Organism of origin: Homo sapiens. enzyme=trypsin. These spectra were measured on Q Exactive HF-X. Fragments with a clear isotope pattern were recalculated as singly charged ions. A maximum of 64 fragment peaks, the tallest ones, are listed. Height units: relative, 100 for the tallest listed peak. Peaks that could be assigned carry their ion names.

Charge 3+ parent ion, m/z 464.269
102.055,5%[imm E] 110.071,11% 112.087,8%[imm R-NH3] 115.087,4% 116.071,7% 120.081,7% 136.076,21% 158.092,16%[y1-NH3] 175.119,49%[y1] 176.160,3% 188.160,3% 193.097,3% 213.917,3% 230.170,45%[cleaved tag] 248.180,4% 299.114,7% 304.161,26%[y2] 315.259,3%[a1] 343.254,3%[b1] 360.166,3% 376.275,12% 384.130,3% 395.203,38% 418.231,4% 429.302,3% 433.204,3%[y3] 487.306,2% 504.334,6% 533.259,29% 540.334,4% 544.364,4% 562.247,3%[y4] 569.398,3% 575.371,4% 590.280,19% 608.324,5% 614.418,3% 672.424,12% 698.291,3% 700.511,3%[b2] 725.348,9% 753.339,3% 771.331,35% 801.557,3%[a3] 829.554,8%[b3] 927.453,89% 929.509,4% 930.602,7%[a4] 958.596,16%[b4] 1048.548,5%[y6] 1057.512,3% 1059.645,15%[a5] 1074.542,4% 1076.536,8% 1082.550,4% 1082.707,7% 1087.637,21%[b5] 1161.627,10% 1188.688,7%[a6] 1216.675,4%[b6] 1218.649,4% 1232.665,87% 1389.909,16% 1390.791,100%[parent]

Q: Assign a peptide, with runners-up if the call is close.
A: (tmt)-LK(tmt)EEEER (confidence 85%) / (tmt)-IK(tmt)EEEER (confidence 10%)

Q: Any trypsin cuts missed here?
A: 1 missed: after K2.

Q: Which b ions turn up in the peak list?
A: b1, b2, b3, b4, b5 and b6.